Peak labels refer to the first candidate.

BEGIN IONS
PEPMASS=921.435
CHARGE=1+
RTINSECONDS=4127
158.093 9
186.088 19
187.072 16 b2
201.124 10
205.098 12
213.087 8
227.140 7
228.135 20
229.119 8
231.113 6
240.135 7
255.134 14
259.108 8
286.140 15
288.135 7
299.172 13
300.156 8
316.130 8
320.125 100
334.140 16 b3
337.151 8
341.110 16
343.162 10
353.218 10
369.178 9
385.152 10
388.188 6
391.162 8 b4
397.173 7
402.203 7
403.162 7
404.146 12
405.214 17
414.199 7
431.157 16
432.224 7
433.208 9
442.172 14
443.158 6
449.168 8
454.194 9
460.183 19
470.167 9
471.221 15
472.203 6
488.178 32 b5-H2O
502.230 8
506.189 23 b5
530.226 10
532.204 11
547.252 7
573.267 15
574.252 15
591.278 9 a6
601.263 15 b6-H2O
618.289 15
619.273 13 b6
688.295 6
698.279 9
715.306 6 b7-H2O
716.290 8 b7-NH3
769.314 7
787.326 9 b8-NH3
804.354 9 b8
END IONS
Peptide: GEFGDINAV (confidence 50%) or GEFGDLNAV (confidence 50%)
The sequence fits with Ile and with Leu.
Precursor neutral mass: 920.428 Da

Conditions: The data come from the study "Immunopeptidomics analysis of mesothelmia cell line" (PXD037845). Species of origin: Homo sapiens. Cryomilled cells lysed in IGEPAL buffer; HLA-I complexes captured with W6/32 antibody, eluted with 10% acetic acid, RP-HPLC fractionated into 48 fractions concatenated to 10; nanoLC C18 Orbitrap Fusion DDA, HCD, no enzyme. The peptides were not produced by a protease digestion step. Measurements were performed with Orbitrap Fusion as the instrument.